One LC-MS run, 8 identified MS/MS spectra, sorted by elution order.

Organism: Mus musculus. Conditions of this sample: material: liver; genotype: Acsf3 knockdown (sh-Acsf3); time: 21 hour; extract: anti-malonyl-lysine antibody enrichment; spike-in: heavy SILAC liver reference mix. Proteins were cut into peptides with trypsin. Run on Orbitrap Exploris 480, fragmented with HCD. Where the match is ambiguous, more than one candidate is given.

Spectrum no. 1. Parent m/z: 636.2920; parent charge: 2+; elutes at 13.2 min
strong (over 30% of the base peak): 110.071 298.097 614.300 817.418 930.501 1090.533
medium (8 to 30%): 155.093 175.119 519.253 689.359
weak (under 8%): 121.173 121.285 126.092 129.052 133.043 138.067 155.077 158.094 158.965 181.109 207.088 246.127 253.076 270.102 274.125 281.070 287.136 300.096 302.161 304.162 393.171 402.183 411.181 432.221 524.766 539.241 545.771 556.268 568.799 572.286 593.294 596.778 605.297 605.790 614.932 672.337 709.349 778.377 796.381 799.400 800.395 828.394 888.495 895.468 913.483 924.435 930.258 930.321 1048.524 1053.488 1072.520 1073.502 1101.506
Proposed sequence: HC[Carbamidomethyl]IQK[Malonyl]SQER
Reliability: very strong, 99%
Peak identities: 110.07 -> immonium H, 298.10 -> b2, 175.12 -> y1, 519.25 -> y4, 393.17 -> b3-H2O, 270.10 -> a2, 411.18 -> b3, 539.24 -> b4, 432.22 -> y3, 133.04 -> immonium C(cam), 304.16 -> y2, 402.18 -> internal C[Carbamidomethyl]IQ, 158.09 -> y1-NH3, 287.14 -> y2-NH3

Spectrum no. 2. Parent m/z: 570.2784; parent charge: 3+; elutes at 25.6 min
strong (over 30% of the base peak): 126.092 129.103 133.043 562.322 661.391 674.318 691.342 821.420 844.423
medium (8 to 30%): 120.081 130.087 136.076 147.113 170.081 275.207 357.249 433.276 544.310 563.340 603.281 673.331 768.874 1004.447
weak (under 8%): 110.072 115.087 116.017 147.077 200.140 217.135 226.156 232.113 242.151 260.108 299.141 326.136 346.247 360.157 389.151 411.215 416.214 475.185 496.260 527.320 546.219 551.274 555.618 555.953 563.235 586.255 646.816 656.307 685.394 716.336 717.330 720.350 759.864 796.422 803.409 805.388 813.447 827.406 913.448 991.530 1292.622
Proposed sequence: KPFDDAK[Malonyl]C[Carbamidomethyl]VESAKK
Reliability: very strong, 99%
Peak identities: 129.10 -> y1-H2O, 821.42 -> y7, 562.32 -> y5, 133.04 -> immonium C(cam), 674.32 -> b6, 661.39 -> y6, 433.28 -> y4, 147.11 -> y1, 120.08 -> immonium F, 603.28 -> b5, 275.21 -> y2, 544.31 -> y5-H2O, 130.09 -> y1-NH3, 411.22 -> y7(2+), 475.19 -> internal PFDD, 360.16 -> internal PFD, 803.41 -> y7-H2O, 226.16 -> b2, 346.25 -> y3, 546.22 -> internal PFDDA, 656.31 -> b6-H2O, 389.15 -> internal C[Carbamidomethyl]VE, 416.21 -> internal ESAK, 586.26 -> b5-NH3

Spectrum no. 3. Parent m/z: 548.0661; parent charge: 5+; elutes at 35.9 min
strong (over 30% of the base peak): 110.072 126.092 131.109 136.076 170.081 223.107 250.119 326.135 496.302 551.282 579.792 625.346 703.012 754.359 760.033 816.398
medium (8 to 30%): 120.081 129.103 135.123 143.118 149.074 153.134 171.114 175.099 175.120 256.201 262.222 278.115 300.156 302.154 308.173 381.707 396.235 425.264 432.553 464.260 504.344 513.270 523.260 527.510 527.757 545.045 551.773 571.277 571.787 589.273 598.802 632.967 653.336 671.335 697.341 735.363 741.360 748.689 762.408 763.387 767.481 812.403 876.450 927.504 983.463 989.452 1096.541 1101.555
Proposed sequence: MK[Malonyl]IGNPLDRDTNHGPQNHEAHLR
Reliability: very strong, 99%
Peak identities: 110.07 -> immonium H, 760.03 -> y20(3+), 579.79 -> y10(2+), 703.01 -> y18(3+), 250.12 -> b4-NH3(2+), 496.30 -> y4, 551.28 -> y9(2+), 625.35 -> y5, 175.12 -> y1, 571.28 -> y10-NH3(2+), 762.41 -> y6, 876.45 -> y7, 425.26 -> y3, 632.97 -> y16(3+), 381.71 -> y6(2+), 1101.56 -> y9, 432.55 -> y11(3+)

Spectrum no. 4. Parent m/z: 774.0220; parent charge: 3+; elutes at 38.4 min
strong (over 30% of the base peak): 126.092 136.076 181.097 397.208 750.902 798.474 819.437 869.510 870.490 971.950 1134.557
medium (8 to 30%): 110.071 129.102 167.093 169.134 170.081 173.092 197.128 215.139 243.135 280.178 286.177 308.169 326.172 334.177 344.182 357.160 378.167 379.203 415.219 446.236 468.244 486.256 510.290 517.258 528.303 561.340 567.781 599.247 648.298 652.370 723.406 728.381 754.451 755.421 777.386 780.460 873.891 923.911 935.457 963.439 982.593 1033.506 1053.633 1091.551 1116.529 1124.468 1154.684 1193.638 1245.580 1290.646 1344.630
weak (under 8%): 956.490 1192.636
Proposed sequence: YK[Malonyl]PVC[Carbamidomethyl]NQVEC[Carbamidomethyl]HPYLNQGK
Reliability: strong, 90%
Peak identities: 136.08 -> immonium Y, 819.44 -> y7, 971.95 -> y16(2+), 129.10 -> y1-H2O, 873.89 -> y14(2+), 1245.58 -> y10, 378.17 -> b2, 963.44 -> y16-NH3(2+), 110.07 -> immonium H, 446.24 -> y4, 1116.53 -> y9, 648.30 -> y16(3+), 1344.63 -> y11, 357.16 -> internal PVC[Carbamidomethyl], 956.49 -> y8

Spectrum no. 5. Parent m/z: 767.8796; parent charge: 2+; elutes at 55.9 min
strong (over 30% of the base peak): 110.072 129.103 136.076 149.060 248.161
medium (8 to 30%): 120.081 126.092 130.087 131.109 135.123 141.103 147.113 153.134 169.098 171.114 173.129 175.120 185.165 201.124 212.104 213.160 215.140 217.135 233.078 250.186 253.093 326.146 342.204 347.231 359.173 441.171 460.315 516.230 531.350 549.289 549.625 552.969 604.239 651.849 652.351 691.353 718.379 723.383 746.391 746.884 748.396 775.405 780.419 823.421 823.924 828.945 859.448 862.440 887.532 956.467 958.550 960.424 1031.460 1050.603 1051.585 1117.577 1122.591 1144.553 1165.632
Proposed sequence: STHDYWK[Malonyl]ALVTK
Reliability: very strong, 99%
Peak identities: 136.08 -> immonium Y, 110.07 -> immonium H, 248.16 -> y2, 129.10 -> y1-H2O, 147.11 -> y1, 441.17 -> b4, 604.24 -> b5, 347.23 -> y3, 130.09 -> y1-NH3, 326.15 -> b3, 460.32 -> y4, 531.35 -> y5

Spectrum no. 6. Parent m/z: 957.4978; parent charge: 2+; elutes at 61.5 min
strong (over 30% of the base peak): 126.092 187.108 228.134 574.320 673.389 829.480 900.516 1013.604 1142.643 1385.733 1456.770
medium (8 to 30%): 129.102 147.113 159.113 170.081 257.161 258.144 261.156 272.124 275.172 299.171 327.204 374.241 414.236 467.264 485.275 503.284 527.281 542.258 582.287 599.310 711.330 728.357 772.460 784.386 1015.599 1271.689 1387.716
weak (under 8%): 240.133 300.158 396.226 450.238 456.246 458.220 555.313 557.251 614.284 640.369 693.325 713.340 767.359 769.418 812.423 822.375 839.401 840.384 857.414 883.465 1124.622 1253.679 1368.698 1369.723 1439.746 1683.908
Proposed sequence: SVGK[Malonyl]ANEELAGVVAEVQK
Reliability: very strong, 99%
Peak identities: 829.48 -> y8, 900.52 -> y9, 673.39 -> y6, 574.32 -> y5, 1456.77 -> y14, 1385.73 -> y13, 1013.60 -> y10, 228.13 -> internal VQ, 1142.64 -> y11, 187.11 -> b2, 159.11 -> a2, 503.28 -> y4, 374.24 -> y3, 275.17 -> y2, 1271.69 -> y12, 258.14 -> y2-NH3, 485.28 -> y4-H2O, 772.46 -> y7, 327.20 -> internal AGVV, 257.16 -> y2-H2O, 129.10 -> y1-H2O, 147.11 -> y1, 272.12 -> internal GK[Malonyl], 1368.70 -> y13-NH3, 300.16 -> internal VAE, 1439.75 -> y14-NH3, 1253.68 -> y12-H2O

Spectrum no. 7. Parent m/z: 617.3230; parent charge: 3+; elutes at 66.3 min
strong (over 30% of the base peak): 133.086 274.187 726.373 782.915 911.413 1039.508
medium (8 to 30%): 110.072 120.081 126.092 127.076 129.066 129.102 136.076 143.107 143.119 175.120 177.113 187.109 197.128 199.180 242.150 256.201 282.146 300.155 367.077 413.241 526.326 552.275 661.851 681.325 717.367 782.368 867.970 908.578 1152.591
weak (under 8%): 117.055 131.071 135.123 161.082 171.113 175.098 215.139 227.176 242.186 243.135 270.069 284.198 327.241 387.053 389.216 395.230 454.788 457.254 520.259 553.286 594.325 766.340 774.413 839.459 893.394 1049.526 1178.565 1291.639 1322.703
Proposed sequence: AGLLEK[Malonyl]LKETEYDVR
Reliability: very strong, 99%
Peak identities: 274.19 -> y2, 911.41 -> y7, 1039.51 -> y8, 242.15 -> b3, 782.37 -> y6, 413.24 -> internal GLLE, 1152.59 -> y9, 175.12 -> y1, 136.08 -> immonium Y, 552.28 -> y4, 681.33 -> y5, 129.07 -> b2, 893.39 -> y7-H2O, 284.20 -> internal GLL, 520.26 -> y8(2+), 389.22 -> y3

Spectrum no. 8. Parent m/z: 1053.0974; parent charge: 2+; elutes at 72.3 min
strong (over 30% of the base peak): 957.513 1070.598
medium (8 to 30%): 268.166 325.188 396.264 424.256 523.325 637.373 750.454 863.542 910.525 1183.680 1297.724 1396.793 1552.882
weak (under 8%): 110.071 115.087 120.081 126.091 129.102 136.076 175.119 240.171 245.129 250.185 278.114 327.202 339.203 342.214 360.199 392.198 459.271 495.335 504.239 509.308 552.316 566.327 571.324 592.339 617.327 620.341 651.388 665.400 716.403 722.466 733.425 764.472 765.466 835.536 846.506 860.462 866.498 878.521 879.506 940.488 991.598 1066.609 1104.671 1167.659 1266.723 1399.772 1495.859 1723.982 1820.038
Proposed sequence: AGIPK[Malonyl]GVVNILPGSGSLVGQR
Reliability: strong, 90%
Peak identities: 957.51 -> y10, 1070.60 -> y11, 1297.72 -> y13, 1396.79 -> y14, 268.17 -> internal GIP, 1552.88 -> y16, 1183.68 -> y12, 360.20 -> y3, 860.46 -> y9, 940.49 -> y10-NH3, 1495.86 -> y15, 175.12 -> y1, 716.40 -> y7, 592.34 -> y12(2+), 566.33 -> b11-NH3(2+), 327.20 -> internal VNI, 339.20 -> b4, 459.27 -> y4